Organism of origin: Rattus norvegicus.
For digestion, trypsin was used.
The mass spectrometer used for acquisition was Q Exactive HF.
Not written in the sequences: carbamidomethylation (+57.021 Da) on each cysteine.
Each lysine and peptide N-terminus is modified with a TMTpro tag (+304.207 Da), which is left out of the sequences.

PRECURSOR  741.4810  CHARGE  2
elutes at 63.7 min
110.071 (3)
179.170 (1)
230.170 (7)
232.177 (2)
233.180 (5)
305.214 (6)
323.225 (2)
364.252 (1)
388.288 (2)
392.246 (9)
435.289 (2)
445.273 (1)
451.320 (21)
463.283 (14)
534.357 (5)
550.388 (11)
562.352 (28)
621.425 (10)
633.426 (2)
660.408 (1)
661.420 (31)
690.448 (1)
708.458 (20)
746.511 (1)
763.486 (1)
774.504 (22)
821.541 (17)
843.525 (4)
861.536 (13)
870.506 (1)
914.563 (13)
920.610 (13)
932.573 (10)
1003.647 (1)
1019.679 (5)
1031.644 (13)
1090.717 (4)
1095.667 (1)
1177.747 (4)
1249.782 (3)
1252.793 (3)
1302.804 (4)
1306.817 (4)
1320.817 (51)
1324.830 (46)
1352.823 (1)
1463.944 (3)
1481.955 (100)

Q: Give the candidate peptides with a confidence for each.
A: SAVVLSAVK 0.99

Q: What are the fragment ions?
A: 1481.955 parent | 661.420 b(4) | 562.352 b(3) | 774.504 b(5) | 451.320 y(1) | 708.458 y(4) | 821.541 y(5) | 463.283 b(2) | 861.536 b(6) | 920.610 y(6) | 1031.644 b(8) | 914.563 b(7)-H2O | 550.388 y(2) | 932.573 b(7) | 621.425 y(3) | 392.246 b(1) | 305.214 tag ion | 534.357 a(3) | 1019.679 y(7) | 843.525 b(6)-H2O | 1090.717 y(8) | 633.426 a(4) | 435.289 a(2) | 364.252 a(1) | 746.511 a(5) | 1003.647 a(8) | 445.273 b(2)-H2O | 690.448 y(4)-H2O

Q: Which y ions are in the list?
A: y1, y2, y3, y4, y5, y6, y7 and y8.

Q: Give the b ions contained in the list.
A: b1, b2, b3, b4, b5, b6, b7 and b8.

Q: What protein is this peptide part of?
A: AP-1 complex subunit beta-1 (Ap1b1, P52303), residues 253 to 261; number of other genes with the same peptide: 1.